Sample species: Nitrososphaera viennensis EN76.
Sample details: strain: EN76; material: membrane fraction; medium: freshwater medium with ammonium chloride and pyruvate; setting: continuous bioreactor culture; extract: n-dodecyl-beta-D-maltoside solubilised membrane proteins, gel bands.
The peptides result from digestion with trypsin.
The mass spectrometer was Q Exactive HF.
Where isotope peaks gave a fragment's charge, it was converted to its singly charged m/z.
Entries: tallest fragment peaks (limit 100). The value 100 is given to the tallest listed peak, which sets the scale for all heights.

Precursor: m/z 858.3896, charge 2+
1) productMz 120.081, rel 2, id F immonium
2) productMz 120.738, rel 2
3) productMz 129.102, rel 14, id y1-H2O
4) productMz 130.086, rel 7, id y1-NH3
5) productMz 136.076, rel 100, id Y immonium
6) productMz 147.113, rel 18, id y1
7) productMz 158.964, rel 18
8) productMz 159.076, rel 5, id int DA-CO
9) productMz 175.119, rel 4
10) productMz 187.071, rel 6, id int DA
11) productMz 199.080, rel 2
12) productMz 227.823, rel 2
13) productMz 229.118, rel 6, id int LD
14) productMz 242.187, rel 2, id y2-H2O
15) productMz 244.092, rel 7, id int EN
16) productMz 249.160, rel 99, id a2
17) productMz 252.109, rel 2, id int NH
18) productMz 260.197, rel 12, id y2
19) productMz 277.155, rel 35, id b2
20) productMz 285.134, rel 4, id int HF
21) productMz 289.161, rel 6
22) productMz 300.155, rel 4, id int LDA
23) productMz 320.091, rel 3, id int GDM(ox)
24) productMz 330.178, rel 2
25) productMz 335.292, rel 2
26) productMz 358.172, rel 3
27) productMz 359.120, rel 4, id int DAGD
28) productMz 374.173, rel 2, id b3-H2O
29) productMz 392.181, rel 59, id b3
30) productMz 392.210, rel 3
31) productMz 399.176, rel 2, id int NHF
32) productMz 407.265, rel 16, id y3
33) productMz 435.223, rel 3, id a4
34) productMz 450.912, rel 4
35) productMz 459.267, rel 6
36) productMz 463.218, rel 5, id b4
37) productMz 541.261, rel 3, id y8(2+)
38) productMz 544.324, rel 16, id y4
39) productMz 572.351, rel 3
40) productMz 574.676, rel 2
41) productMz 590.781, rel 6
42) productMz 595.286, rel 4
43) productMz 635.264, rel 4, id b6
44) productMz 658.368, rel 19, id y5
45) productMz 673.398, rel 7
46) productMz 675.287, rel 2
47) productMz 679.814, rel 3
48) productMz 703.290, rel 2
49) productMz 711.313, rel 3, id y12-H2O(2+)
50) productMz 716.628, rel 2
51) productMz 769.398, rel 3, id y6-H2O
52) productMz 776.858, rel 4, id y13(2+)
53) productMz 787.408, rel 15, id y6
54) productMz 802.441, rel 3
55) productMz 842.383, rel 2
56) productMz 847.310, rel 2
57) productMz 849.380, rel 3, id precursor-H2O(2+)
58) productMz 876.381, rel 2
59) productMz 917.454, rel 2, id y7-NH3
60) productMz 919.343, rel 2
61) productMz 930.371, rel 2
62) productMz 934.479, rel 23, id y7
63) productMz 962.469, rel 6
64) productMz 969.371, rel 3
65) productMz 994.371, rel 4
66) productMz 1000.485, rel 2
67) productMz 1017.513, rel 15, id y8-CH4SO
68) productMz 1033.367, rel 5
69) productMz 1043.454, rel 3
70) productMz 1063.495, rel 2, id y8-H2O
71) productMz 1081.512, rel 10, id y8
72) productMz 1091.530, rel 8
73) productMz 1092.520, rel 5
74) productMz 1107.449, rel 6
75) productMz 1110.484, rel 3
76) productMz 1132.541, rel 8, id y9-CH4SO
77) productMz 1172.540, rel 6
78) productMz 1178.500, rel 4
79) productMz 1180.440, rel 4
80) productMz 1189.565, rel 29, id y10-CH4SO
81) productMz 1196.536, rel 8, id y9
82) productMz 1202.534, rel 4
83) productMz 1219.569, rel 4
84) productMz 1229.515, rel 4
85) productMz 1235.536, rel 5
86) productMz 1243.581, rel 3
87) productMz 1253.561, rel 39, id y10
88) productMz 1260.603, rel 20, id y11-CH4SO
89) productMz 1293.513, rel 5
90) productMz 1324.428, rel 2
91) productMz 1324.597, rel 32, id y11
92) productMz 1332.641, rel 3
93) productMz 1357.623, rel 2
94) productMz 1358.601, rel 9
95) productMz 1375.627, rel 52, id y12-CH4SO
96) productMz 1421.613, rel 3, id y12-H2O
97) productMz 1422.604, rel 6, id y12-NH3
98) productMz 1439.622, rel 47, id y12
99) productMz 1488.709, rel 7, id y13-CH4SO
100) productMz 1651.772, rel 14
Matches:
1) YLDAGDM(ox)FENHFLK	99%
PTMs: oxidation on M7; Molecular formula: C78H110N18O24S; Precursor mass error: -0.9 ppm; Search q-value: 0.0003; Protein match: A-type ATP synthase subunit B (atpB, A0A060HSU8); Organism: Nitrososphaera viennensis; Neutral mass: 1714.765 Da